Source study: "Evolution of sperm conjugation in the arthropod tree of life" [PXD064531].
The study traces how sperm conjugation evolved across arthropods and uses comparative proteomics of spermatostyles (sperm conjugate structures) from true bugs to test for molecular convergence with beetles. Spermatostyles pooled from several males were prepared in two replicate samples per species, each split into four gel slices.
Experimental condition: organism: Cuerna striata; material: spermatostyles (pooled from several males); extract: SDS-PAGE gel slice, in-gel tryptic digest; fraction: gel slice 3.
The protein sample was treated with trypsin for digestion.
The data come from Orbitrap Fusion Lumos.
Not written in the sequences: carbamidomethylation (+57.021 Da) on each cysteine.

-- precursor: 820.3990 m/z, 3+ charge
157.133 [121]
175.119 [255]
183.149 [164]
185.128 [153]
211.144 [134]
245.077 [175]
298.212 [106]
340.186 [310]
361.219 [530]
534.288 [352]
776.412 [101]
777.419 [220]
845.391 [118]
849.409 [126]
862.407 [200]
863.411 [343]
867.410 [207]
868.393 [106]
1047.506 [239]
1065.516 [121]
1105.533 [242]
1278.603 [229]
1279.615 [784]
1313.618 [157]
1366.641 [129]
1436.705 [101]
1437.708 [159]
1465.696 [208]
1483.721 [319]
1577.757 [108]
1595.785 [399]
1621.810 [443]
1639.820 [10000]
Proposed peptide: KHEELETPTFTTSIPIEVSGED
Confidence: possible
Not ruled out: none
Precursor neutral mass: 2458.175 Da
Assignments: 845.391: y8; 867.410: b7; 1065.516: b9; 1313.618: b11; 245.077: y2-H2O; 849.409: b7-H2O; 1047.506: b9-H2O; 1483.721: b13-H2O